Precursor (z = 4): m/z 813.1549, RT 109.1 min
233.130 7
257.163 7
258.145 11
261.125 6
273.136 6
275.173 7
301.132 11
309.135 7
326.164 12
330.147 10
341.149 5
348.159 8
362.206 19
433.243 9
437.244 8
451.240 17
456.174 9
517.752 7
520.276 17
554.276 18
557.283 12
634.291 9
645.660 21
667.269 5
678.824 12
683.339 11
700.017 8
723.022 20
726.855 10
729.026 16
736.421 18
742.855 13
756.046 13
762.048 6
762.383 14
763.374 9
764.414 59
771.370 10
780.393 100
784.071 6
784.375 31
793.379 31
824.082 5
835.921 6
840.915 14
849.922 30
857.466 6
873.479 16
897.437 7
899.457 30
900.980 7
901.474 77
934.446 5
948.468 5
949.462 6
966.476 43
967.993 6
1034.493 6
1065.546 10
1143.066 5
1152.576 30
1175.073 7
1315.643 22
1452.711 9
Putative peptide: FRVEPLHPDQDQTLVHYSVWPYSASQK with a sodium ion in place of a proton (+21.982 Da) (unlocalised) (strong, 90%)
Observed mass: 3248.590 Da
Assignments: 275.17 [y_2] | 362.21 [y_3] | 433.24 [y_4] | 520.28 [y_5] | 683.34 [y_6] | 780.39 [y_7] | 966.48 [y_8] | 1065.55 [y_9] | 1152.58 [y_10] | 1315.64 [y_11] | 1452.71 [y_12] | 726.86 [y_12 2+] | 1175.07 [y_20 2+] | 554.28 [b_4] | 326.16 [b_5 2+] | 764.41 [b_6] | 901.47 [b_7] | 451.24 [b_7 2+] | 557.28 [b_9 2+] | 678.82 [b_11 2+] | 742.86 [b_12 2+] | 793.38 [b_13 2+] | 849.92 [b_14 2+] | 899.46 [b_15 2+] | 967.99 [b_16 2+] | 645.66 [b_16 3+] | 700.02 [b_17 3+] | 729.03 [b_18 3+] | 762.05 [b_19 3+] | 824.08 [b_20 3+] | 257.16 [y_2-H2O] | 258.15 [y_2-NH3] | 762.38 [y_7-H2O] | 763.37 [y_7-NH3] | 948.47 [y_8-H2O] | 784.38 [b_13-H2O 2+] | 840.92 [b_14-H2O 2+] | 736.42 [a_6] | 873.48 [a_7] | 233.13 [int(PY-CO)] | 261.13 [int(PY)] | 273.14 [int(HY-CO)] | 301.13 [int(HY)] | 330.15 [int(VE(+21.98)P-H2O)] | 341.15 [int(PDQ)] | 348.16 [int(VE(+21.98)P)] | 456.17 [int(PDQD)] | 634.29 [int(PYSASQ)]

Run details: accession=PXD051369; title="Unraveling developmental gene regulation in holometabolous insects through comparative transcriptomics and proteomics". Sample: Bombyx mori. The sample: material: whole animal; time: egg, freshly laid (white); stage: egg. Digested with trypsin. Fragmentation was carried out by HCD, with Orbitrap Exploris 480 as the instrument.